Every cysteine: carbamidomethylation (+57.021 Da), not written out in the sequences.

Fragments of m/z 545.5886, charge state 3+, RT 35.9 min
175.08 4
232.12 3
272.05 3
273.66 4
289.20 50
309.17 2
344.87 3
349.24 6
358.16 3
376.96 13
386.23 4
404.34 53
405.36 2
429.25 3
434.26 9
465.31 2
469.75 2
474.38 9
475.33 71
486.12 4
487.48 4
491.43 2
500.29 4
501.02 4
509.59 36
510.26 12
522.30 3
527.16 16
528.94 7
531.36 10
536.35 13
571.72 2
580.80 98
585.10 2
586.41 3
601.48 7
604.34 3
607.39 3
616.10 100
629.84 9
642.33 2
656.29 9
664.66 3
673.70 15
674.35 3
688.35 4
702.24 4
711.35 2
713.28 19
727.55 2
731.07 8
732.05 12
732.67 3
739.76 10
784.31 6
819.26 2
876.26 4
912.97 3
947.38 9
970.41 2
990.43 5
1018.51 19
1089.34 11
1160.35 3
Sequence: GVGYGP[Oxidation]GGASGAAAAADGGR, 0.70 / another sequence or form, 0.30
Observed mass: 1633.744 Da
Marked peaks:
* 175.08 = y1
* 232.12 = y2
* 289.20 = y3
* 386.23 = y4-H2O
* 404.34 = y4
* 405.36 = y4+i
* 434.26 = b5
* 474.38 = b12²⁺
* 475.33 = y5
* 509.59 = b13²⁺
* 580.80 = b15²⁺
* 601.48 = y15²⁺
* 604.34 = b7
* 616.10 = b16²⁺
* 629.84 = y16²⁺
* 673.70 = b17²⁺
* 688.35 = y8
* 711.35 = y17²⁺
* 731.07 = b19²⁺ or y18-H2O²⁺
* 739.76 = y18²⁺
* 819.26 = b10
* 947.38 = b12
* 1018.51 = b13
* 1089.34 = b14

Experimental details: The origin of the sample is Nephila pilipes. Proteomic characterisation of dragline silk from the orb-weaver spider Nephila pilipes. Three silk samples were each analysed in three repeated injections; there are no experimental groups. The sample: material: dragline silk. Digestion was done with trypsin. The instrument used was LTQ Orbitrap. Low-resolution MS/MS; allow 0.5 m/z on fragment masses.